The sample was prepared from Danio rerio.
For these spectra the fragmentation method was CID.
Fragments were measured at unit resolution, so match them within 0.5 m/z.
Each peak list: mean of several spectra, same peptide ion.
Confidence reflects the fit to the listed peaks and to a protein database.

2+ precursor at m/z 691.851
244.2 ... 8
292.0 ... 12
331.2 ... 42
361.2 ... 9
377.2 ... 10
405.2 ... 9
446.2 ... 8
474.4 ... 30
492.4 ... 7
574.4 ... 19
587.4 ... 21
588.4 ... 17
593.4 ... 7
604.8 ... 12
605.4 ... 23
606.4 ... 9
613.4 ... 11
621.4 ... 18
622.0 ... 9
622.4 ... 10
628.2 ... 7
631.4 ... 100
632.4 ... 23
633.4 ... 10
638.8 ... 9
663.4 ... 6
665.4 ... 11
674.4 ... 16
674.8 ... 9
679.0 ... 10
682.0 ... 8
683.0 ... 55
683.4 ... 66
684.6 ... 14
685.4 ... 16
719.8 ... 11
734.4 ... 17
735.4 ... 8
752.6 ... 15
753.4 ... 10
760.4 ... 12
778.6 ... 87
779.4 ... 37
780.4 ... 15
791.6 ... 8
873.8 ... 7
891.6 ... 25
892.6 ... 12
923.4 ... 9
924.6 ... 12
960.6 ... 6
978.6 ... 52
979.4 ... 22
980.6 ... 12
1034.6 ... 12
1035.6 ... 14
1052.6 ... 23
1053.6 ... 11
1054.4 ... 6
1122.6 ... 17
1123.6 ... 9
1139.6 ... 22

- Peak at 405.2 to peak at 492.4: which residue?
  The gap is 87.2, which matches serine (S), residue mass 87.0.

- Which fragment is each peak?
  y2 244.2, y3 331.2, y5 574.4, y6 631.4, y7 778.6, y8 891.6, y9 978.6, y11++ 628.2, b4 405.2, b5 492.4, b6 605.4, b7 752.6, b10 1052.6, b11 1139.6, y6-H2O 613.4, y9-H2O 960.6, b5-H2O 474.4, b6-H2O 587.4, b7-H2O 734.4, b8-H2O 791.6, b10-H2O 1034.6, b10-NH3 1035.6, b11-NH3 1122.6, prec-H2O++ 683.0, b6 isotope 606.4, y6 isotope 632.4, b7-H2O isotope 735.4, y7 isotope 779.4, y8 isotope 892.6, y9 isotope 979.4, b10 isotope 1053.6, b11-NH3 isotope 1123.6

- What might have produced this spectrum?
  * AGYLSLFGNESPK [99%]

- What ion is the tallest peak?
  At m/z 631.4: y6, corresponding to the last 6 residues (GNESPK), charge 1+.

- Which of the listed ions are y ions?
  y2, y3, y5, y6, y7, y8, y9 and y11.

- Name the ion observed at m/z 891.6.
  At m/z 891.6 the ion is y8, which denotes the last 8 residues (LFGNESPK), charge 1+.

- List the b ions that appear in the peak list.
  b4, b5, b6, b7, b10 and b11.